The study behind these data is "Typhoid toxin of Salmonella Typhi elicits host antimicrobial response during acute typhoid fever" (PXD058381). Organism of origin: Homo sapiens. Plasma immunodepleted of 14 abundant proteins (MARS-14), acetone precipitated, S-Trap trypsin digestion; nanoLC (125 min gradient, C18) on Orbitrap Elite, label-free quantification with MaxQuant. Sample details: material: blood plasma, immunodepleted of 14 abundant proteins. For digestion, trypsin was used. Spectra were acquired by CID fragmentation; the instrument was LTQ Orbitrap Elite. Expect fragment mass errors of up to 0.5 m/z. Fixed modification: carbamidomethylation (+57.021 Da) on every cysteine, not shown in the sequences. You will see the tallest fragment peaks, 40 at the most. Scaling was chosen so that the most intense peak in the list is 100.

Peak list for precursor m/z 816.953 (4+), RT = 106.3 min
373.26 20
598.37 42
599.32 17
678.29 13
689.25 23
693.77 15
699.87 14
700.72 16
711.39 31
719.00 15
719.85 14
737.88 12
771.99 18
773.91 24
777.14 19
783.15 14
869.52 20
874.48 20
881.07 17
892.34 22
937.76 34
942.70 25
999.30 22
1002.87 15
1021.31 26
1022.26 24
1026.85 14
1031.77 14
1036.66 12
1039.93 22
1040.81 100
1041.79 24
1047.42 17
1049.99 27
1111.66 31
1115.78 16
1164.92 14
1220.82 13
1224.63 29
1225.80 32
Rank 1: (fo)-RVAEGTQVLELPFKGDDITMVLILPKPEK - 65%
Observed mass: 3263.783 Da
Peak annotations: [(373.26, "y3"), (598.37, "y5"), (599.32, "y5 M+1"), (711.39, "y6"), (719.00, "y19^3+"), (869.52, "b8"), (937.76, "y8"), (942.70, "b17^2+"), (999.30, "b18^2+"), (1021.31, "y18^2+"), (1036.66, "y9"), (1049.99, "b19^2+"), (1111.66, "b10"), (1164.92, "b21^2+"), (1224.63, "b11")]